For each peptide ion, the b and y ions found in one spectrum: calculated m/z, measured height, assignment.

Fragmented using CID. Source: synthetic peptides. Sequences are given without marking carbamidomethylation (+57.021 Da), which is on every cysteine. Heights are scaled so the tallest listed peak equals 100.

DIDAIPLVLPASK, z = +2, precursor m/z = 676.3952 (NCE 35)
229.118	1	b2
234.145	1	y2
305.182	1	y3
344.145	3	b3
402.235	12	y4
412.766	1	y8 2+
415.182	24	b4
469.308	1	y9 2+
504.826	1	y10 2+
515.319	7	y5
528.266	48	b5
562.340	1	y11 2+
614.387	1	y6
625.319	1	b6
727.471	1	y7
738.403	1	b7
824.524	100	y8
837.472	6	b8
937.608	4	y9
950.556	12	b9
1008.645	1	y10
1118.646	1	b11
1123.672	3	y11
1205.678	1	b12

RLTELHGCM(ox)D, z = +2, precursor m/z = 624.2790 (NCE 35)
270.192	2	b2
281.080	21	y2
307.187	1	b5 2+
371.240	3	b3
375.716	3	b6 2+
404.227	4	b7 2+
439.163	8	y7 2+
441.111	10	y3
484.243	37	b8 2+
489.686	1	y8 2+
498.132	23	y4
500.283	28	b4
557.760	53	b9 2+
613.367	33	b5
635.191	20	y5
748.275	18	y6
750.426	100	b6
807.447	18	b7
877.318	3	y7
967.478	8	b8
978.366	4	y8
1091.450	2	y9
1114.513	1	b9

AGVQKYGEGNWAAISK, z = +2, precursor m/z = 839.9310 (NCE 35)
234.145	1	y2
347.229	9	y3
356.193	10	b4
417.211	1	b8 2+
418.266	14	y4
484.288	11	b5
488.248	1	y9 2+
489.303	10	y5
598.291	2	y11 2+
631.302	6	b12 2+
647.351	34	b6
662.338	17	y12 2+
666.820	11	b13 2+
675.382	10	y6
704.373	6	b7
723.362	4	b14 2+
726.367	15	y13 2+
766.878	5	b15 2+
775.902	10	y14 2+
789.425	7	y7
804.412	8	y15 2+
833.415	7	b8
846.447	13	y8
890.437	3	b9
975.489	11	y9
1004.480	6	b10
1032.511	99	y10
1190.559	8	b11
1195.574	100	y11
1261.596	12	b12
1323.669	24	y12
1332.633	14	b13
1445.717	28	b14
1451.728	2	y13
1532.749	5	b15
1550.796	2	y14

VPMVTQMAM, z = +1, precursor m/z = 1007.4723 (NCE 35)
328.169	8	b3
352.136	4	y3
427.237	8	b4
480.194	5	y4
528.285	4	b5
581.242	14	y5
656.344	49	b6
680.311	16	y6
787.384	59	b7
811.351	4	y7
858.421	100	b8
908.404	15	y8